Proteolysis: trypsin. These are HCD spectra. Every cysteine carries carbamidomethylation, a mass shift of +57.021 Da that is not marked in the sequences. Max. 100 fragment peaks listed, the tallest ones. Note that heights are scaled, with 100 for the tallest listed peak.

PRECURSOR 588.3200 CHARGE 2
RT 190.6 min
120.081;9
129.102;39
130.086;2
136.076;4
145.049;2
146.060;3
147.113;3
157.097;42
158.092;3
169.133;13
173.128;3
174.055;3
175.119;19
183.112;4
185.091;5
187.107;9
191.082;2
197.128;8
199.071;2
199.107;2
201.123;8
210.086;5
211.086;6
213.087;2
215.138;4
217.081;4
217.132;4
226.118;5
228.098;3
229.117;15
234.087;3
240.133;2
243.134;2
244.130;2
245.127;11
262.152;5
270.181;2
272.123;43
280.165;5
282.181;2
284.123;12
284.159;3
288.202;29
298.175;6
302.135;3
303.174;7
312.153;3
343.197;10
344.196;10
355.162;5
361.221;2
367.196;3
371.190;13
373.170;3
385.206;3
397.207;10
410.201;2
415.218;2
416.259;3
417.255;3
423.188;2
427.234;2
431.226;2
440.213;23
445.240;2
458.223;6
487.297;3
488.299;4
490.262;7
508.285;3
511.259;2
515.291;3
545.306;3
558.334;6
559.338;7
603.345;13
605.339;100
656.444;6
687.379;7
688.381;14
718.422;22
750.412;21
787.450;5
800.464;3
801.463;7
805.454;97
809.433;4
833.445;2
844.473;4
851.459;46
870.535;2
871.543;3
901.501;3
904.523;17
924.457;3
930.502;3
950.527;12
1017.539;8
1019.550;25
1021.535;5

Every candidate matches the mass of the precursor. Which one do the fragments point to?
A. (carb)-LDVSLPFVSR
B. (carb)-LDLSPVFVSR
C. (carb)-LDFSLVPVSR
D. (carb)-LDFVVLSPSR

Candidate A: (carb)-LDVSLPFVSR.

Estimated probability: 0.99
Peak assignments:
605.339 y5+
805.454 y7+
272.123 b2+
157.097 b1+
129.102 a1+
1019.550 y9+
440.213 b4-H2O+
718.422 y6+
175.119 y1+
904.523 y8+
371.190 b3+
284.123 int. DVS-H2O
245.127 int. PF
344.196 y3-NH3+
343.197 a3+
120.081 immonium F
187.107 int. VS
201.123 int. SL
303.174 y5++
458.223 b4+
298.175 int. SLP
262.152 y2+
280.165 int. SLP-H2O
787.450 y7-H2O+
183.112 int. SL-H2O
217.132 int. PF-CO
302.135 int. DVS
508.285 y4+
173.128 int. SL-CO
158.092 y1-NH3+
244.130 a2+
415.218 int. DVSL
445.240 int. SLPF
431.226 int. PFVS
361.221 y3+